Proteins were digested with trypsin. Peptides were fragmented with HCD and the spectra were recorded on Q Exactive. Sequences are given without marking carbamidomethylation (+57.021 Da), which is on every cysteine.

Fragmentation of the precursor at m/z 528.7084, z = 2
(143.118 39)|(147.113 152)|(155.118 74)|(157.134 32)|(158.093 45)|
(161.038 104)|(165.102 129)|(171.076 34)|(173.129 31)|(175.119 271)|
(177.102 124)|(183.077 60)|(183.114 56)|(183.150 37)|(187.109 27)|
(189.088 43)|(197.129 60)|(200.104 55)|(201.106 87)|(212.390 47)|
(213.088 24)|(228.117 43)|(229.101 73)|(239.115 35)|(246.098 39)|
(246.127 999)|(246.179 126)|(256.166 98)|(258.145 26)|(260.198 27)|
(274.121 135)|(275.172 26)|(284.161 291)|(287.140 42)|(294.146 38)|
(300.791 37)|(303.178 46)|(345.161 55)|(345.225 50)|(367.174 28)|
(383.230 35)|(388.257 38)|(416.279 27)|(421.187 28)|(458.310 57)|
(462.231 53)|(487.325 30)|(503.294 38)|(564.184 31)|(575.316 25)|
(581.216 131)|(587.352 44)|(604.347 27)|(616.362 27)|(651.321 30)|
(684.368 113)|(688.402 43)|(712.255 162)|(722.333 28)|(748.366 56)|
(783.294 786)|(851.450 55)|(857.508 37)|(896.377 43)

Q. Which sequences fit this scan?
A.
1) CIAMCMDR	secure, 99%

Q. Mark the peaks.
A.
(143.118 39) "none"|(147.113 152) "none"|(155.118 74) "none"|(157.134 32) "none"|(158.093 45) "y1-NH3"|
(161.038 104) "none"|(165.102 129) "none"|(171.076 34) "none"|(173.129 31) "none"|(175.119 271) "y1"|
(177.102 124) "none"|(183.077 60) "none"|(183.114 56) "none"|(183.150 37) "none"|(187.109 27) "none"|
(189.088 43) "none"|(197.129 60) "none"|(200.104 55) "none"|(201.106 87) "none"|(212.390 47) "none"|
(213.088 24) "none"|(228.117 43) "none"|(229.101 73) "none"|(239.115 35) "none"|(246.098 39) "none"|
(246.127 999) "a2"|(246.179 126) "none"|(256.166 98) "none"|(258.145 26) "none"|(260.198 27) "none"|
(274.121 135) "b2"|(275.172 26) "none"|(284.161 291) "none"|(287.140 42) "none"|(294.146 38) "none"|
(300.791 37) "none"|(303.178 46) "none"|(345.161 55) "b3"|(345.225 50) "none"|(367.174 28) "none"|
(383.230 35) "none"|(388.257 38) "none"|(416.279 27) "none"|(421.187 28) "y3"|(458.310 57) "none"|
(462.231 53) "none"|(487.325 30) "none"|(503.294 38) "none"|(564.184 31) "y4-NH3"|(575.316 25) "none"|
(581.216 131) "y4"|(587.352 44) "none"|(604.347 27) "none"|(616.362 27) "none"|(651.321 30) "none"|
(684.368 113) "none"|(688.402 43) "none"|(712.255 162) "y5"|(722.333 28) "none"|(748.366 56) "none"|
(783.294 786) "y6"|(851.450 55) "none"|(857.508 37) "none"|(896.377 43) "y7"

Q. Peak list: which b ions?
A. b2 and b3.

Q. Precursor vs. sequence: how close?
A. The calculated m/z is 528.7083, so the error is +0.2 ppm.

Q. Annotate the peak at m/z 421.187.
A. Assignment for m/z 421.187: y3, i.e. the last 3 residues (MDR), charge 1+.

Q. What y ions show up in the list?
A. y1, y3, y4, y5, y6 and y7.